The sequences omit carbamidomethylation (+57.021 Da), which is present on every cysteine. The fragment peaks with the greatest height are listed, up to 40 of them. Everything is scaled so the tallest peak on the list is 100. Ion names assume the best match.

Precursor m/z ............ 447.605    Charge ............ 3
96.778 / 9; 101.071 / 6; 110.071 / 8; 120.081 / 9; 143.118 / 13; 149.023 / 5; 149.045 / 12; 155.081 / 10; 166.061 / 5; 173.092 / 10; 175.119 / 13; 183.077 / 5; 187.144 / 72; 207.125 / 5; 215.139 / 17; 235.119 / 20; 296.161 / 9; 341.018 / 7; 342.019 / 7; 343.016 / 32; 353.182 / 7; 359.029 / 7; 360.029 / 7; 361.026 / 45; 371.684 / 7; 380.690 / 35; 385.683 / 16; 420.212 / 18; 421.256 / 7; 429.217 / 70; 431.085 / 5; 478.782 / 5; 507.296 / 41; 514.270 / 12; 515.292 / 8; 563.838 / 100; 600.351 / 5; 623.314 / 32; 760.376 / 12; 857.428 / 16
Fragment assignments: 175.119 [y1 +R], 515.292 [y5], 478.782 [y9++], 507.296 [y10++ +G], 563.838 [y11++ +L], 215.139 [b2 +TL], 187.144 [a2]
First choice: TLLGTALRPAATR
Probability: 90%
Mods: none
Explained intensity: 35%
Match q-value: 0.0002
Measured neutral mass: 1339.793 Da
Residues the ladder does not order: T1-L2, T5-R8, P9-T12
Likely also present: EALGLPHSDVFR (3+, m/z 447.57): 421.256 [y3], 623.314 [y5], 760.376 [y6], 857.428 [y7]

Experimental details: Species in the dataset: Escherichia coli and Bacillus subtilis subsp. subtilis 6051-HGW. Experimental condition: strain: K12; material: cells; medium: M9 minimal medium with glucose; treatment: glucose-2-13C labeling; dose: 0% 13C2 glucose (natural abundance). The sample was digested using trypsin. Instrument: Q Exactive Plus; fragmentation: HCD.